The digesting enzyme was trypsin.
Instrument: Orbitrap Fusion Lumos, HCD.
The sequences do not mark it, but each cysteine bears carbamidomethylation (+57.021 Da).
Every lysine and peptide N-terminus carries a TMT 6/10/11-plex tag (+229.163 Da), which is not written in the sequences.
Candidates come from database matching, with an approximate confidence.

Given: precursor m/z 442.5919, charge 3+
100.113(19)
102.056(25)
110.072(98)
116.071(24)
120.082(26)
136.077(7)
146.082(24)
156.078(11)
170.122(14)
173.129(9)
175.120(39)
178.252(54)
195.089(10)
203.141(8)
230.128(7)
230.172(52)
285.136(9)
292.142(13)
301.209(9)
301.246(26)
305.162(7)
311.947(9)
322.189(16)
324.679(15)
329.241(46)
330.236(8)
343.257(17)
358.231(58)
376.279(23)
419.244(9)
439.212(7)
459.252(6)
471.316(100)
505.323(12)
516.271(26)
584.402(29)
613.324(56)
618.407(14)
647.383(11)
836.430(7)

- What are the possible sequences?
  AGIIEPGHFR, 0.99

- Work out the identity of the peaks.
  E immonium at 102.056 | H immonium at 110.072 | F immonium at 120.082 | y1 at 175.120 | internal GH at 195.089 | y3^2 at 230.128 | cleaved tag at 230.172 | internal HF at 285.136 | internal PGH at 292.142 | b1 at 301.209 | y2-NH3 at 305.162 | y2 at 322.189 | a2 at 330.236 | b2 at 358.231 | internal PGHF at 439.212 | y3 at 459.252 | b3 at 471.316 | y4 at 516.271 | b4 at 584.402 | y5 at 613.324

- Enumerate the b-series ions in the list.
  b1, b2, b3 and b4.